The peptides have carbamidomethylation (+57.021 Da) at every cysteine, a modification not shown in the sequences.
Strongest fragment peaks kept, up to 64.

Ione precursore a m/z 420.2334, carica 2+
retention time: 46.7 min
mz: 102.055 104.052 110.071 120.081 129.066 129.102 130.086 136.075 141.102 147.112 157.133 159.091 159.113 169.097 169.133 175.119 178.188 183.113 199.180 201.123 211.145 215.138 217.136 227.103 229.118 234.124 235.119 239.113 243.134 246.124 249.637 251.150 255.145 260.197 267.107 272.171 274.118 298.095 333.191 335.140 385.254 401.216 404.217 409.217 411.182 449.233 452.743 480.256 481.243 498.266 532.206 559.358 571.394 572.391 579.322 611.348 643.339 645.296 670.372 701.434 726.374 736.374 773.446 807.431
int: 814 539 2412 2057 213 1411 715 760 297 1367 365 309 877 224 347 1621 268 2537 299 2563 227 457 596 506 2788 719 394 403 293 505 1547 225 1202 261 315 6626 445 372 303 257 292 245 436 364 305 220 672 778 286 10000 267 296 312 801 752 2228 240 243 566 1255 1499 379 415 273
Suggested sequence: LDIPEPR, probability 98%
Modifications: none; Theoretical neutral mass: 838.4549 Da; Cleavages seen: 6 of 6; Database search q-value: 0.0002; Order taken from the database: none
Explained peaks: y(4) = 498.266, y(2) = 272.171, b(2) = 229.118, a(2) = 201.123, y(5) = 611.348, y(1) = 175.119, y(4)++ = 249.637, y(6) = 726.374, y(2)-NH3 = 255.145, immonium E = 102.055, y(4)-H2O = 480.256, int. PE = 227.103, y(4)-NH3 = 481.243, y(3) = 401.216, int. IP = 211.145

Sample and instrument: Sample: Homo sapiens. Sample conditions: material: retinal pigment epithelium, organelle-enriched fraction; clinical group: early AMD (Minnesota Grading System stage 2). Cleavage enzyme: trypsin. The mass spectrometer was Orbitrap Fusion Lumos.